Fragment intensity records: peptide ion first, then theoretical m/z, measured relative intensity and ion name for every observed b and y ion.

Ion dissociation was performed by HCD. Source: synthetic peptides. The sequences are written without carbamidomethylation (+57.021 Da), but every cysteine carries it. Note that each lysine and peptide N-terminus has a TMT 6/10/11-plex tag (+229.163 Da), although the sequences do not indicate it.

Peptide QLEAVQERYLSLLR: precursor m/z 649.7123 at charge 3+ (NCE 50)
<pre>
175.12/1000 "y1"
288.20/90 "y2"
301.21/10 "y5^2"
358.23/810 "b1"
401.29/60 "y3"
460.79/20 "y7^2"
471.31/490 "b2"
488.32/140 "y4"
592.34/110 "b8^2"
600.36/910 "b3"
671.39/540 "b4"
673.87/20 "b9^2"
674.39/20 "y11^2"
764.47/130 "y6"
770.46/170 "b5"
898.52/50 "b6"
1027.56/40 "b7"
1276.74/20 "y10"
1346.73/10 "b9"
1459.81/20 "b10"
1476.82/10 "y12"
</pre>

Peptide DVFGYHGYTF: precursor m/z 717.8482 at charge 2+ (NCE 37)
<pre>
166.09/30 "y1"
267.13/60 "y2"
345.20/100 "b1"
444.27/100 "b2"
474.74/330 "b6^2"
503.25/450 "b7^2"
584.78/30 "b8^2"
591.33/110 "b3"
624.28/30 "y5"
648.36/580 "b4"
811.42/1000 "b5"
948.48/40 "b6"
1005.50/20 "b7"
</pre>

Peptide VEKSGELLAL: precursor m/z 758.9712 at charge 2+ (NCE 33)
<pre>
132.10/10 "y1"
203.14/40 "y2"
329.24/60 "b1"
458.28/40 "b2"
480.30/30 "b5^2"
544.82/480 "b6^2"
601.36/790 "b7^2"
657.91/1000 "b8^2"
693.42/650 "b9^2"
1059.66/10 "y8"
1088.64/20 "b6"
1188.70/20 "y9"
1201.72/20 "b7"
</pre>

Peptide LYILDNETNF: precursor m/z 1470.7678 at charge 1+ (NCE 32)
<pre>
343.25/380 "b1"
506.32/820 "b2"
619.40/830 "b3"
732.49/400 "b4"
847.51/1000 "b5"
961.56/290 "b6"
1090.60/410 "b7"
1191.65/150 "b8"
1305.69/120 "b9"
</pre>

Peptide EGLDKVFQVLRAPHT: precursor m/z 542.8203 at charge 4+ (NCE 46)
<pre>
120.07/80 "y1"
257.12/60 "y2"
354.18/50 "y3"
359.21/90 "b1"
416.23/200 "b2"
501.31/1000 "b5^2"
529.32/170 "b3"
550.84/470 "b6^2"
581.32/20 "y5"
582.02/360 "b11^3"
605.70/30 "b12^3"
624.37/200 "b7^2"
638.05/30 "b13^3"
644.35/380 "b4"
688.40/240 "b8^2"
694.40/70 "y6"
737.94/100 "b9^2"
793.47/60 "y7"
794.48/120 "b10^2"
820.48/20 "y12^2"
921.53/60 "y8"
1068.59/30 "y9"
</pre>

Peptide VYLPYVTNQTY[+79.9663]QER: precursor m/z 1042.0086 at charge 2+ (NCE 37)
<pre>
175.12/160 "y1"
304.16/30 "y2"
329.24/710 "b1"
432.22/30 "y3"
492.30/1000 "b2"
605.39/530 "b3"
675.25/30 "y4"
702.44/20 "b4"
776.30/30 "y5"
865.50/110 "b5"
964.57/60 "b6"
1018.40/40 "y7"
1065.62/20 "b7"
1119.45/80 "y8"
1218.52/40 "y9"
1478.63/260 "y11"
1591.72/30 "y12"
1754.78/50 "y13"
</pre>

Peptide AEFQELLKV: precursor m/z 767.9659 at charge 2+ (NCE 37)
<pre>
301.21/540 "b1"
430.25/1000 "b2"
475.34/760 "y2"
577.32/410 "b3"
588.43/520 "y3"
701.51/430 "y4"
705.38/490 "b4"
709.43/800 "b8^2"
830.55/310 "y5"
834.42/980 "b5"
947.50/760 "b6"
958.61/220 "y6"
1060.59/550 "b7"
1105.68/340 "y7"
1234.72/190 "y8"
</pre>

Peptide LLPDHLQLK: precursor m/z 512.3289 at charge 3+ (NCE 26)
<pre>
309.21/20 "y3^2"
343.25/10 "b1"
365.75/70 "y4^2"
376.28/250 "y1"
403.24/1000 "b5^2"
434.28/140 "y5^2"
456.34/60 "b2"
459.78/410 "b6^2"
489.36/450 "y2"
523.81/480 "b7^2"
540.32/40 "y7^2"
580.36/110 "b8^2"
596.87/20 "y8^2"
617.42/590 "y3"
668.42/310 "b4"
730.50/160 "y4"
805.48/130 "b5"
918.56/10 "b6"
</pre>

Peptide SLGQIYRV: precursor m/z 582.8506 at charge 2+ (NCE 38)
<pre>
274.19/56 "y2"
317.20/278 "b1"
430.29/167 "b2"
437.25/56 "y3"
487.31/222 "b3"
524.31/278 "b7^2"
615.37/1000 "b4"
728.45/556 "b5"
735.41/111 "y6"
848.50/111 "y7"
891.51/167 "b6"
</pre>

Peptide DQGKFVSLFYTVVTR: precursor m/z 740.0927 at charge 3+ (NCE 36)
<pre>
175.12/320 "y1"
276.17/50 "y2"
345.20/210 "b1"
375.24/40 "y3"
444.27/120 "b4^2"
473.26/60 "b2"
517.81/240 "b5^2"
530.28/10 "b3"
567.34/240 "b6^2"
575.35/90 "y5"
610.86/260 "b7^2"
667.40/290 "b8^2"
738.41/120 "y6"
740.93/1000 "b9^2"
822.46/150 "b10^2"
845.00/20 "y12^2"
872.99/180 "b11^2"
873.51/270 "y13^2"
885.48/150 "y7"
922.52/50 "b12^2"
937.54/180 "y14^2"
972.06/20 "b13^2"
998.57/80 "y8"
1022.58/90 "b14^2"
1034.60/30 "b5"
1085.60/240 "y9"
1133.67/20 "b6"
1184.67/90 "y10"
1220.70/10 "b7"
1331.74/70 "y11"
</pre>

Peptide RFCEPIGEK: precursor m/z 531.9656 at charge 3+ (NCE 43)
<pre>
193.64/130 "b1^2"
267.17/60 "b2^2"
347.19/130 "b3^2"
376.28/420 "y1"
386.27/90 "b1"
386.74/20 "y5^2"
411.71/350 "b4^2"
460.24/710 "b5^2"
505.32/120 "y2"
516.78/60 "b6^2"
533.34/160 "b2"
545.29/60 "b7^2"
562.34/1000 "y3"
609.81/40 "b8^2"
675.42/190 "y4"
693.37/40 "b3"
772.48/210 "y5"
822.41/110 "b4"
919.47/10 "b5"
1032.55/10 "b6"
1089.57/20 "b7"
1218.61/20 "b8"
</pre>

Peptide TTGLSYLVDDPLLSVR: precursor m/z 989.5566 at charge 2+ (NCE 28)
<pre>
175.12/45 "y1"
331.22/91 "b1"
602.37/91 "b4"
684.44/1000 "y6"
689.40/45 "b5"
799.47/227 "y7"
965.55/45 "b7"
1179.65/91 "b9"
1294.67/273 "b10"
</pre>

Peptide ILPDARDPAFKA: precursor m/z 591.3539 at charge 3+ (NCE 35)
<pre>
343.25/100 "b1"
381.74/30 "y5^2"
447.31/40 "y2"
448.28/20 "b6^2"
456.34/120 "b2"
505.80/180 "b7^2"
517.30/30 "y7^2"
552.82/1000 "y8^2"
594.38/40 "y3"
658.86/30 "y10^2"
665.42/20 "y4"
668.42/420 "b4"
715.40/40 "y11^2"
762.47/160 "y5"
877.50/20 "y6"
</pre>

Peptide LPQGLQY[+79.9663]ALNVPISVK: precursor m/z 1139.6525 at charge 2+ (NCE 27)
<pre>
343.25/690 "b1"
376.28/390 "y1"
440.31/20 "b2"
475.34/90 "y2"
562.38/270 "y3"
568.37/120 "b3"
625.39/40 "b4"
675.46/10 "y4"
738.47/100 "b5"
772.51/1000 "y5"
866.53/70 "b6"
871.58/130 "y6"
968.53/760 "y15^2"
985.62/130 "y7"
1098.71/70 "y8"
1109.56/40 "b7"
1169.75/60 "y9"
1180.60/60 "b8"
1293.68/70 "b9"
1407.72/100 "b10"
1412.78/30 "y10"
1506.79/390 "b11"
1540.83/20 "y11"
1710.94/40 "y13"
1716.93/50 "b13"
1903.03/30 "b15"
1936.05/120 "y15"
</pre>